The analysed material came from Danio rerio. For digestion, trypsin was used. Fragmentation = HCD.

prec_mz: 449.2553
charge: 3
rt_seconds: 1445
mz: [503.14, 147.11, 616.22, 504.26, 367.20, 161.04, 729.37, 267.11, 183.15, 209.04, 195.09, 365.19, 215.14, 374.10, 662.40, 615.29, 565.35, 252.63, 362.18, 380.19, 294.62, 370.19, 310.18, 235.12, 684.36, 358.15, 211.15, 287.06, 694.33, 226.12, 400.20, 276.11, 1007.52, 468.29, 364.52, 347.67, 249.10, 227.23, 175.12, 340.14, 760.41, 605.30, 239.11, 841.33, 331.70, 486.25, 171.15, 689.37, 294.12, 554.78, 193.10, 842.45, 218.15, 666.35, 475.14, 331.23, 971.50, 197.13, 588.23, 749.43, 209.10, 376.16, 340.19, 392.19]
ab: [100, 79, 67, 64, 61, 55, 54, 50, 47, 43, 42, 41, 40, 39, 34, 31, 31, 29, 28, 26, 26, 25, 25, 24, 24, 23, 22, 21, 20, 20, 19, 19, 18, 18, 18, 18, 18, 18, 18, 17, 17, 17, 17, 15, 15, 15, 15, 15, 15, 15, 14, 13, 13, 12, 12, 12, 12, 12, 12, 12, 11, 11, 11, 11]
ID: KPLEESPPHLAK
Est. probability: 99%
Modifications: none
Formula: C61H100N16O18
Precursor mass error: +2.9 ppm
Intensity explained: 19%
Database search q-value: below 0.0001
From protein: Extended synaptotagmin-2-A isoform X1 (esyt2a, A0A8M2BIQ8)
Peaks accounted for:
* 147.11 = y1
* 218.15 = y2
* 331.23 = y3
* 331.70 = y6^2
* 504.26 = y9^2
* 565.35 = y5
* 662.40 = y6
* 666.35 = b6-H2O
* 684.36 = b6
* 749.43 = y7
* 1007.52 = y9